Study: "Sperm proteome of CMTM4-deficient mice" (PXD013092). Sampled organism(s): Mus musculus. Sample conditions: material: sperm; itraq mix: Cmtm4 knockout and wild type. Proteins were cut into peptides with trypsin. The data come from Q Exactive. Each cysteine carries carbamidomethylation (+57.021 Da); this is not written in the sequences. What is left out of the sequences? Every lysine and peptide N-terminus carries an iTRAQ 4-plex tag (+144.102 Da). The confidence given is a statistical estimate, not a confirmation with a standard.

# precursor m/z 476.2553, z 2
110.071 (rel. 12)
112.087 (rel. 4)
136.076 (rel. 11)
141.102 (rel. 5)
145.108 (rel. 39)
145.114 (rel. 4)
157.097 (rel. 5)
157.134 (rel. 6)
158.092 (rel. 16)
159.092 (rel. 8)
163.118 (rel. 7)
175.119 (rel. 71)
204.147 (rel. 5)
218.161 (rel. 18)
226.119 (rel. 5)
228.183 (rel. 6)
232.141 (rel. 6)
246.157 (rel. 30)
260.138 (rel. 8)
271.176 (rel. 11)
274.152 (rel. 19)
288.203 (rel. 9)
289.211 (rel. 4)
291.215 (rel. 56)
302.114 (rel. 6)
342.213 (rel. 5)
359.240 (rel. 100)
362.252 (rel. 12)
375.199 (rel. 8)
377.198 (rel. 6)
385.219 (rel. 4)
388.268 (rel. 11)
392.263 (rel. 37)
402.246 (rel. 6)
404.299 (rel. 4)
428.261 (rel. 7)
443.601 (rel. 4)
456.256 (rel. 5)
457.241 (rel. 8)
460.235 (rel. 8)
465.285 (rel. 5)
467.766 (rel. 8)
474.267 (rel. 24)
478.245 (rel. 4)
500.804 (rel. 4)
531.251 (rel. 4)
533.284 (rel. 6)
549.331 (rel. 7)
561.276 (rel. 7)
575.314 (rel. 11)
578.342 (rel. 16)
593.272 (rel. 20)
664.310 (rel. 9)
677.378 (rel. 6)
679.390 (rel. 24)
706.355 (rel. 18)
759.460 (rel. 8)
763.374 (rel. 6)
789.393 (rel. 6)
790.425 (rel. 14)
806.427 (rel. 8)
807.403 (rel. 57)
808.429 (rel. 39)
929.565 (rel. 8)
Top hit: TISEMAR
Assignment confidence: weak
Peaks accounted for:
- b2, 359.24
- y1, 175.12
- cleaved tag, 145.11
- b1, 246.16
- y5, 593.27
- b5, 706.36
- a1, 218.16
- y1-NH3, 158.09
- b4, 575.31
- b3-H2O, 428.26
- y3, 377.20
- immonium R-NH3, 112.09